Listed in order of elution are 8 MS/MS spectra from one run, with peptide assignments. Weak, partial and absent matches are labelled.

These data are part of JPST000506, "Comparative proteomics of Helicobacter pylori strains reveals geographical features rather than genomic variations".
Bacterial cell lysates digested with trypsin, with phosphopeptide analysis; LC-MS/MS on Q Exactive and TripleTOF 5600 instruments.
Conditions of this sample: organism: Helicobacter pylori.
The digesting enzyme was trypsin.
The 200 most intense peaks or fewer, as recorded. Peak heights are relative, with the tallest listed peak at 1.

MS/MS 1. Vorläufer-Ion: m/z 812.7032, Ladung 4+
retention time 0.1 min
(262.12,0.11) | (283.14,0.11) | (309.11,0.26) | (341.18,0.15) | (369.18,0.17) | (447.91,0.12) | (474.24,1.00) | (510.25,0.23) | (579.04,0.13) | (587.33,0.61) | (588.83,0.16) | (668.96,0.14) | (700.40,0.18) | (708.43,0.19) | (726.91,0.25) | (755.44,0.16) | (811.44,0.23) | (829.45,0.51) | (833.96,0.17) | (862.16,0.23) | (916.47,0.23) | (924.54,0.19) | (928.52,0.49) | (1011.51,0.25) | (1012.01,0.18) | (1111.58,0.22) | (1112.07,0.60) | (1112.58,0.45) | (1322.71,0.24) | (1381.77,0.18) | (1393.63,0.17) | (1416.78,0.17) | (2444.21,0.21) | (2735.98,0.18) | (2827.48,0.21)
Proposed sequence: IVINFSHLPATEIFNVAPDKIVEIIGQGGR, probability 90%
Modifications: none
Backbone bonds with an ion: 9 of 29
Source protein: Polyribonucleotide nucleotidyltransferase (pnp, A0AB37UYY1)
Protein's organism: Helicobacter pylori
Matched peaks: 474.24 = y5, 587.33 = y6, 700.40 = y7, 829.45 = y8, 928.52 = y9, 1381.77 = y13, 726.91 = y14++, 924.54 = b8, 1322.71 = b12, 588.83 = b11-NH3++, 262.12 = internal NF, 341.18 = internal PDK

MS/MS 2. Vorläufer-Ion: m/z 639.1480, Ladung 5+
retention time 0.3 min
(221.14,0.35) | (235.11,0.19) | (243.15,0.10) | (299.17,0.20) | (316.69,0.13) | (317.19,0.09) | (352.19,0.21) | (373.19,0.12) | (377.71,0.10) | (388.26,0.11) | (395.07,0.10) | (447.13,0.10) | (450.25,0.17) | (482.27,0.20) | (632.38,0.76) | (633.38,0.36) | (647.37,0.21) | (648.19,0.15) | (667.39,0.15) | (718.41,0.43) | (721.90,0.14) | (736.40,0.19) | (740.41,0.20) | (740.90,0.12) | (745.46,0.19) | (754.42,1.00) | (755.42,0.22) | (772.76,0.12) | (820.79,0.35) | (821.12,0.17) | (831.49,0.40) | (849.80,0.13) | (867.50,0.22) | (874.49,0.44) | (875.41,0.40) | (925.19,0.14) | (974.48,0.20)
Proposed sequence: SFGQLLSPKAWIDQMKAYFLISGKPHTK, probability 60%
Matched peaks: 482.27 = y4, 667.39 = y6, 754.42 = y7, 377.71 = y7++, 867.50 = y8, 235.11 = b2, 299.17 = internal GQL, 755.42 = y7 isotope

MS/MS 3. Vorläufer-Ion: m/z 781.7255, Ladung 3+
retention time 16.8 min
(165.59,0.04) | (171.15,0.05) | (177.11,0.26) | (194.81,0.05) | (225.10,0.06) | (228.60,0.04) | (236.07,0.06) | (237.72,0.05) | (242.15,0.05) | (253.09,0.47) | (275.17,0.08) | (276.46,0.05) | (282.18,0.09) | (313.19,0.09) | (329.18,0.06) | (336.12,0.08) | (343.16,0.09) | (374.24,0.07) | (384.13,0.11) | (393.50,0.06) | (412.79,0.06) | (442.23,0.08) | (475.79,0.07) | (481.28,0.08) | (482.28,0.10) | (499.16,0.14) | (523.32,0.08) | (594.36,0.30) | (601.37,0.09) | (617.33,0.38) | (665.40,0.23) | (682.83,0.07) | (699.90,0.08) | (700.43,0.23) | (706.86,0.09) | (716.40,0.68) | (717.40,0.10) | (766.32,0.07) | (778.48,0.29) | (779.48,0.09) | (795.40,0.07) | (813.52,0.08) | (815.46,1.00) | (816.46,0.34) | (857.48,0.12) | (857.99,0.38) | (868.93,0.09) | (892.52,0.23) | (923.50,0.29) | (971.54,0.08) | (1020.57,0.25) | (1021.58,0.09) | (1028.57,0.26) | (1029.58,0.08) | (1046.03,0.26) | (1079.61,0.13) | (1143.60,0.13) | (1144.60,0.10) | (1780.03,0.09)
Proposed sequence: DHMDMPSLHSLEHLVAEIIR, probability 90%
Modifications: none
Backbone bonds with an ion: 9 of 19
Source protein: S-ribosylhomocysteine lyase (luxS, O24931)
Protein's organism: Helicobacter pylori
Matched peaks: 601.37 = y5, 700.43 = y6, 813.52 = y7, 475.79 = y8++, 1079.61 = y9, 857.48 = y15++, 1046.03 = y18++, 253.09 = b2, 384.13 = b3, 499.16 = b4, 699.90 = y12-H2O++, 225.10 = a2

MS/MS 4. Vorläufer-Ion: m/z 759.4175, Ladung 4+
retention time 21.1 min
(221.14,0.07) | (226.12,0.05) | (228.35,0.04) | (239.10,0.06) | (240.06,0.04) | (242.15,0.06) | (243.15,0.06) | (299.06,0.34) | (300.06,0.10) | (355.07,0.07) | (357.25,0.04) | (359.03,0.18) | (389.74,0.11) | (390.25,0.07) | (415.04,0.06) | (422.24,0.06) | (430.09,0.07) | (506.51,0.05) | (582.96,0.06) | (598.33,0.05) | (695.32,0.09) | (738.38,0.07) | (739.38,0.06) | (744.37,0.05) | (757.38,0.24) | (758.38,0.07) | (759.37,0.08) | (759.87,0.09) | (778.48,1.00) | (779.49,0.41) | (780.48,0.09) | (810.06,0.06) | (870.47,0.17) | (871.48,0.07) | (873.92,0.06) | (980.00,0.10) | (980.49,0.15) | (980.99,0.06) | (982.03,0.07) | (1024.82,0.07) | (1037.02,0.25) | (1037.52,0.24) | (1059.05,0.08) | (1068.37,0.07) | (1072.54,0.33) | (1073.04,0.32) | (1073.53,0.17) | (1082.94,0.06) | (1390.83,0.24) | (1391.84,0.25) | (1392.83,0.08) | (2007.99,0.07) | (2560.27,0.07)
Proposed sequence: SLGQHFLTDESFLDRIVNALPPLNPLK, probability 60%
Matched peaks: 357.25 = y3, 778.48 = y7, 389.74 = y7++, 873.92 = b15++, 582.96 = b15+++, 980.00 = b17++, 1037.02 = b18++, 1072.54 = b19++, 422.24 = internal PPLN, 390.25 = y7++ isotope, 779.49 = y7 isotope, 780.48 = y7 2nd isotope, 1037.52 = b18++ isotope, 1073.04 = b19++ isotope

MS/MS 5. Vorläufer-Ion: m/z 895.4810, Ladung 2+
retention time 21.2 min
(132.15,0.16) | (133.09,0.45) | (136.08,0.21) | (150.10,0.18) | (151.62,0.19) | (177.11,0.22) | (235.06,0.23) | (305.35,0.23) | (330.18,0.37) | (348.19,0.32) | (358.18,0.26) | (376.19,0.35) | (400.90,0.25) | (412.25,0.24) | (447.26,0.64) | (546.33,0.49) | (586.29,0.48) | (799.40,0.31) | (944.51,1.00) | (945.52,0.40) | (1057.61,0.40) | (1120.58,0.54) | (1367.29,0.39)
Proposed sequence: (pyro)-QVFLDFIGNNLVVSNK, probability 90%
Modifications: cyclisation to pyroglutamate on the N-terminus
Backbone bonds with an ion: 7 of 15
Source protein: Sensor histidine kinase ArsS (arsS, O24972)
Protein's organism: Helicobacter pylori
Matched peaks: 348.19 = y3, 447.26 = y4, 546.33 = y5, 944.51 = y9, 1057.61 = y10, 358.18 = b3, 586.29 = b5, 330.18 = a3, 376.19 = internal FLD, 945.52 = y9 isotope

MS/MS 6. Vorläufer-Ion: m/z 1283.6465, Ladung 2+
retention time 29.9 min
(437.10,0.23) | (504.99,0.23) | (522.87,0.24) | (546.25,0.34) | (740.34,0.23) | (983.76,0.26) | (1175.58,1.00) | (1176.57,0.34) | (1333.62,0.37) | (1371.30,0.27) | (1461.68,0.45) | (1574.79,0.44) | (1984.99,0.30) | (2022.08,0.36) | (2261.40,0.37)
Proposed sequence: SDPFVGLYLLQSAPSEYFYTLR, probability 60%
Matched peaks: 1175.58 = y9, 1333.62 = y11, 1461.68 = y12, 1574.79 = y13, 546.25 = b5

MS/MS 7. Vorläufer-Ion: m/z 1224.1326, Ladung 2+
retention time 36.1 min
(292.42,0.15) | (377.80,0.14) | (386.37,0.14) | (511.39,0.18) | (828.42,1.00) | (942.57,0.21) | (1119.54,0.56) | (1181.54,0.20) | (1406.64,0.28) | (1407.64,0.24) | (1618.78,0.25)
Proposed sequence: FNLPILMLVDTAGAYPGIGAEER, probability 60%
Matched peaks: 828.42 = y8, 1119.54 = y11, 1406.64 = y14, 1618.78 = y16, 1407.64 = y14 isotope

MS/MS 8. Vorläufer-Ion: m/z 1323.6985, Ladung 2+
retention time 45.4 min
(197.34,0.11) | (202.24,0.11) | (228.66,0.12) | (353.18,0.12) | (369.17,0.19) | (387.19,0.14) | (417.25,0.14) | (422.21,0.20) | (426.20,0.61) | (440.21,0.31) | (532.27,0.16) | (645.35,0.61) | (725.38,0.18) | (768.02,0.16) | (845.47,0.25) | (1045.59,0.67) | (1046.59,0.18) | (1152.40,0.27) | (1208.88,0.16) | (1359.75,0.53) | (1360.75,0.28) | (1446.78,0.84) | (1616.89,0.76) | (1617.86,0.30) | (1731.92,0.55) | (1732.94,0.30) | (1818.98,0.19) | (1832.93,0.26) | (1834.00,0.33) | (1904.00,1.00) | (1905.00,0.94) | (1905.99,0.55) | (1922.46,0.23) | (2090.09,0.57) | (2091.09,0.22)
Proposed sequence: EAGLSVSVATDGLSSNISLSLLDELR, probability 90%
Modifications: none
Backbone bonds with an ion: 11 of 25
Source protein: Adenosine deaminase (HP_0267, O25046)
Protein's organism: Helicobacter pylori
Matched peaks: 417.25 = y3, 532.27 = y4, 645.35 = y5, 845.47 = y7, 1045.59 = y9, 1359.75 = y12, 1446.78 = y13, 1616.89 = y15, 1731.92 = y16, 1904.00 = y18, 2090.09 = y20, 353.18 = b4-H2O, 440.21 = b5-H2O, 725.38 = b8-H2O, 387.19 = internal VATD, 1046.59 = y9 isotope, 1360.75 = y12 isotope, 1905.00 = y18 isotope, 1905.99 = y18 2nd isotope, 2091.09 = y20 isotope